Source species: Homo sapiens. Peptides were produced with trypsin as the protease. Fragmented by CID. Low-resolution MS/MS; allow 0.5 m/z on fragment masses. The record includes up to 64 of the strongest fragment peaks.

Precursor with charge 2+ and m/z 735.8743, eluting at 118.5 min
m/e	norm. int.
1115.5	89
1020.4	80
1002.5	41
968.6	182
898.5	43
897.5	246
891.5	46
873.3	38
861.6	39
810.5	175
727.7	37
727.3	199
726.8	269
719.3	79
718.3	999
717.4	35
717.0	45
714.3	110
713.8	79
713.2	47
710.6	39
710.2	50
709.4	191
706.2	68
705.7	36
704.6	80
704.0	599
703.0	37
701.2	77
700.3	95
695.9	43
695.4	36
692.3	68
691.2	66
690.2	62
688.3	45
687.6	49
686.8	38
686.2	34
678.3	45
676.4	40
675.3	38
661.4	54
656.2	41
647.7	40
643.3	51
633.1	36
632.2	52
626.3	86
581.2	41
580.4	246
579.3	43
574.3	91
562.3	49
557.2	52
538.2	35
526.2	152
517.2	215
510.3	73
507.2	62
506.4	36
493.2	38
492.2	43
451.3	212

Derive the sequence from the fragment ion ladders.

The neutral mass is 1469.734 Da for the 2+ precursor at m/z 735.8743.

Beginning at water plus a proton (19.018), read the y ions from the C-terminus:
y1 451.3: +432.3 = K(+304.21)
y2 580.4: +129.1 = E
y3 709.4: +129.0 = E
y4 810.5: +101.1 = T
y5 897.5: +87.0 = S
y6 968.6: +71.1 = A
y7 1115.5: +146.9 = a mass that would fit F, or M(+15.99)
Whole peptide (MH+) minus the last y ion: 355.2 = a gap that this step does not resolve

From the N-terminus, the b series, with one proton (1.007) as its origin:
b? 574.3: +573.3 = a gap that this step does not resolve
b? 661.4: +87.1 = S
b? 891.5: +230.1 = a gap, perhaps D + D, or E + T, or M + V
b? 1020.4: +128.9 = E
Whole peptide (MH+, less water) minus the last b ion: 432.3 = K(+304.21)

Sequence with mass gaps: [gap 355.2][gap 146.9]ASTEEK[TMTpro].

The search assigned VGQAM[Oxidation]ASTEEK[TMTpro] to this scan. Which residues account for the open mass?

355.2: VGQA, 355.186 by calculation
146.9: M[Oxidation], 147.035 by calculation
The whole peptide comes to 1469.736 Da, against 1469.734 measured.

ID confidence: very high, 99%
Annotation: y1 451.3 | y2 580.4 | y3 709.4 | y4 810.5 | y5 897.5 | y6 968.6 | y7 1115.5 | b6 574.3 | b7 661.4 | b9 891.5 | b10 1020.4 | y2-H2O 562.3 | y3-NH3 692.3 | b6-NH3 557.2 | b7-H2O 643.3 | b9-H2O 873.3 | b10-H2O 1002.5 | p-H2O²⁺ 726.8 | y3+i 710.2 | y5+i 898.5